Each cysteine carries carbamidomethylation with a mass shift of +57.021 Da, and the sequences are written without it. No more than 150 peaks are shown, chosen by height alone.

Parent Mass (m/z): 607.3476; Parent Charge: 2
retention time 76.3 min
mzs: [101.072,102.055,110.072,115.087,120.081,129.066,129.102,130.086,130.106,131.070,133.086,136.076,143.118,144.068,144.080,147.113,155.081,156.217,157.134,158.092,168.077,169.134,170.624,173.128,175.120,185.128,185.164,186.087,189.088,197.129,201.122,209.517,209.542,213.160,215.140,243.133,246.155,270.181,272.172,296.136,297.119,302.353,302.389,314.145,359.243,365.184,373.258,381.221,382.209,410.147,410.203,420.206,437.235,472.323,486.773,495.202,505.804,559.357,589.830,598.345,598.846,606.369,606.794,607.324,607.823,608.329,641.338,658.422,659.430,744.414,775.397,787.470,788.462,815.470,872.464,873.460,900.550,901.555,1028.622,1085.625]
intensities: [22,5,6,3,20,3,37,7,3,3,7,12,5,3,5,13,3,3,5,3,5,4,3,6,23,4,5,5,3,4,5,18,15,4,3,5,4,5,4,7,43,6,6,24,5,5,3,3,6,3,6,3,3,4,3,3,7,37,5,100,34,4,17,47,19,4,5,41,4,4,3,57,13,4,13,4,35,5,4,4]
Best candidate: QGQIEVSILAR - 99%
Calculated monoisotopic mass: 1212.6826 Da
Precursor error: -1.6 ppm
Intensity explained: 57%
Measured neutral mass: 1212.681 Da
Residues the ladder does not order: none
Marked peaks: 101.072 is a1; 102.055 is imm E; 157.134 is int. LA-CO; 158.092 is a2; 168.077 is b2-H2O; 173.128 is int. SI-CO; 175.120 is y1; 185.128 is int. LA; 186.087 is b2; 201.122 is int. SI; 215.140 is int. IE-CO; 243.133 is int. IE; 246.155 is y2; 296.136 is b3-H2O; 297.119 is b3-NH3; 314.145 is b3; 359.243 is y3; 410.203 is b4-NH3; 472.323 is y4; 505.804 is y9-H2O++; 559.357 is y5; 598.345 is prec-H2O++; 598.846 is prec-H2O++ isotope; 658.422 is y6; 659.430 is y6 isotope; 787.470 is y7; 900.550 is y8; 901.555 is y8 isotope; 1028.622 is y9; 1085.625 is y10

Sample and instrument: The biological source of the sample is Homo sapiens. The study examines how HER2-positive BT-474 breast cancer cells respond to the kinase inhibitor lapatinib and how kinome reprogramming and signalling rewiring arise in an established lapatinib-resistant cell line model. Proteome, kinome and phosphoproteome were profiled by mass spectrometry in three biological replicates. Sample conditions: material: cultured breast cancer cells. Proteins were cut into peptides with trypsin. The fragments were produced by HCD.